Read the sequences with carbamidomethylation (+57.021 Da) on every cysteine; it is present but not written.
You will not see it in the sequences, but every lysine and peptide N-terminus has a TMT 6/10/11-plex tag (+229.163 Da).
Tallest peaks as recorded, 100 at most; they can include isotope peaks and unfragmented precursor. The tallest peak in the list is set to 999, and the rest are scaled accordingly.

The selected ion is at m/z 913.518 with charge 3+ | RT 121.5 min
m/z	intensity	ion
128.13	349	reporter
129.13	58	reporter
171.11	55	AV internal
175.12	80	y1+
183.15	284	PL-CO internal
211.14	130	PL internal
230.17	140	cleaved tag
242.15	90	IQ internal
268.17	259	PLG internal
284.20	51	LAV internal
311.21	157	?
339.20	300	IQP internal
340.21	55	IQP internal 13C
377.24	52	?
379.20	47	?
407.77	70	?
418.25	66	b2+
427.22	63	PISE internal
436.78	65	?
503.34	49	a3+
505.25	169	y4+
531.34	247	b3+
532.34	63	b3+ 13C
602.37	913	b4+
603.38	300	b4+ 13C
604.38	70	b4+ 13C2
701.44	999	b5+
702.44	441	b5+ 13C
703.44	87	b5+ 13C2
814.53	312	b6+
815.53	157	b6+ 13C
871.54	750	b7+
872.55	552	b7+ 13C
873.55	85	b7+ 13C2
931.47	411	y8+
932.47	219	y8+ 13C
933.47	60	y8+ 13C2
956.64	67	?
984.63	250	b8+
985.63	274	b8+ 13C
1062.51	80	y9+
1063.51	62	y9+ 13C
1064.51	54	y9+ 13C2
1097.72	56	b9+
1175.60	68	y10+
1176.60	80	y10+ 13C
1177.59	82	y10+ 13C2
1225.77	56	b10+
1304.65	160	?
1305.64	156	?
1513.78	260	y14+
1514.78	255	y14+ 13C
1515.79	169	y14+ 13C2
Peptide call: STLAVIGLIQPLGAIMPISEMQAR
Probability correct: 99%
Runners-up: n/a
Formula: C119[13C]4H213N30[15N]O34S2; Monoisotopic mass: 2737.5437 Da; Residues the ladder does not order: S1-T2, P11-A14, P17-E20, M21-A23

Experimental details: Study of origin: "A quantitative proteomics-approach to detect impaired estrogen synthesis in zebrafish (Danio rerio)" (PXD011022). Sample organism: Danio rerio. Sample conditions: material: liver; time: 21 days exposure. The digest was prepared with trypsin. Data were collected on Q Exactive.